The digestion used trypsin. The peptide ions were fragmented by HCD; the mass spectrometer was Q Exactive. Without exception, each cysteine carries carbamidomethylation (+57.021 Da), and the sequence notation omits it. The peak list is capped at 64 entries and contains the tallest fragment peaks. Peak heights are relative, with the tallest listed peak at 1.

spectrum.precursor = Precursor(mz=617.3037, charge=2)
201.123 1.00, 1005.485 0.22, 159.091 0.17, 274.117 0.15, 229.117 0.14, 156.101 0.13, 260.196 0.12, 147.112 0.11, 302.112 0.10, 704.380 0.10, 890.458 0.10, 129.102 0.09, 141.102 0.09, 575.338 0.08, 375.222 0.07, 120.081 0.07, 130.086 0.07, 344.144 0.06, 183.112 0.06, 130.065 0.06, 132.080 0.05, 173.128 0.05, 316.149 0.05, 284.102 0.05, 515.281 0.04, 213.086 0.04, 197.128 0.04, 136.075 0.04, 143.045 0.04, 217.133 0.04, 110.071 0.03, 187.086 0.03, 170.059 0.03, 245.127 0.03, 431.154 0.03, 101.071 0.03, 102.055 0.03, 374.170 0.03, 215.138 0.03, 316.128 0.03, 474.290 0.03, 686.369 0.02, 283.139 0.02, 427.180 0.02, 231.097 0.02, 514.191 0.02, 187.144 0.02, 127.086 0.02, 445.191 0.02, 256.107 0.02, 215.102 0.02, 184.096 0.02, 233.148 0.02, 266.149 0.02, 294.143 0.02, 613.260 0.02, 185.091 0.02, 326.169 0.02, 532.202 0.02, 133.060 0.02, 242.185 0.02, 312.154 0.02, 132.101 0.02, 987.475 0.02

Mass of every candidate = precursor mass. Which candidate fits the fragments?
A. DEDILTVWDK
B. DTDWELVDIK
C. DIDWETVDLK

Option C. The number of matched b and y ions is 1 for A, 4 for B and 10 for C.

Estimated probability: 99%
Ions assigned:
147.112	y(1) +K
260.196	y(2) +L
375.222	y(3) +D
474.290	y(4) +V
575.338	y(5) +T
704.380	y(6) +E
890.458	y(7) +W
1005.485	y(8) +D
229.117	b(2) +DI
344.144	b(3) +D
129.102	y(1)-H2O
130.086	y(1)-NH3
242.185	y(2)-H2O
686.369	y(6)-H2O
987.475	y(8)-H2O
201.123	a(2)
316.149	a(3)
213.086	internal-ET-H2O
215.102	internal-VD
231.097	internal-ET
274.117	internal-DW-CO
302.112	internal-DW
316.128	internal-WE
431.154	internal-DWE
445.191	internal-ETVD
532.202	internal-DWET
102.055	E immonium
159.091	W immonium